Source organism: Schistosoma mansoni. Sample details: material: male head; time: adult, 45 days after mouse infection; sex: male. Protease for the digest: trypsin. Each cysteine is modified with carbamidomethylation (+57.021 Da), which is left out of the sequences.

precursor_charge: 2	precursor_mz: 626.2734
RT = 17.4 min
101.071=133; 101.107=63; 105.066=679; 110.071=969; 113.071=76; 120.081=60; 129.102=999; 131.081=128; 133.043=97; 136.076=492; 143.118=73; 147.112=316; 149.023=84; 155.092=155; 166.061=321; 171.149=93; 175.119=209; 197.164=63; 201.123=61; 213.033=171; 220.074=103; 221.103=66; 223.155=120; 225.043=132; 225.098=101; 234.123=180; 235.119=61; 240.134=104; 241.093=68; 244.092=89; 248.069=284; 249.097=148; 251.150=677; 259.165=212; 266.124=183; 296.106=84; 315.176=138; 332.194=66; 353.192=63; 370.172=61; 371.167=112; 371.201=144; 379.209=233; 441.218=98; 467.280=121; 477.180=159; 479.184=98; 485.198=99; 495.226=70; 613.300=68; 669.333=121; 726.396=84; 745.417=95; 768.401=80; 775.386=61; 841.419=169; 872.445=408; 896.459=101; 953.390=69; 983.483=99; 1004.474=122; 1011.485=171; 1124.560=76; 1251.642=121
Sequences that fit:
* SCYDLNQHSK: very high, 99%
Elemental formula: C51H78N16O19S | Calculated monoisotopic mass: 1250.5350 Da | Precursor mass error: -2.2 ppm | Matched intensity: 37% | Backbone bonds with an ion: 6 of 9 | Precursor neutral mass: 1250.532 Da | Residues the ladder does not order: S1-C2, N6-Q7, H8-S9
Annotated peaks:
mz,ion
101.071,imm Q
101.107,imm K
110.071,imm H
129.102,y1-H2O
133.043,imm C(cam)
136.076,imm Y
147.112,y1
220.074,a2
248.069,b2
353.192,y3-H2O
371.201,y3
613.300,y5
726.396,y6
841.419,y7
1004.474,y8
Further peaks fit a co-eluting peptide: KIDQVVEHER [z=2] - y1 175.119, y3 441.218, y5 669.333, y6 768.401, y7 896.459, y8 1011.485, y9 1124.560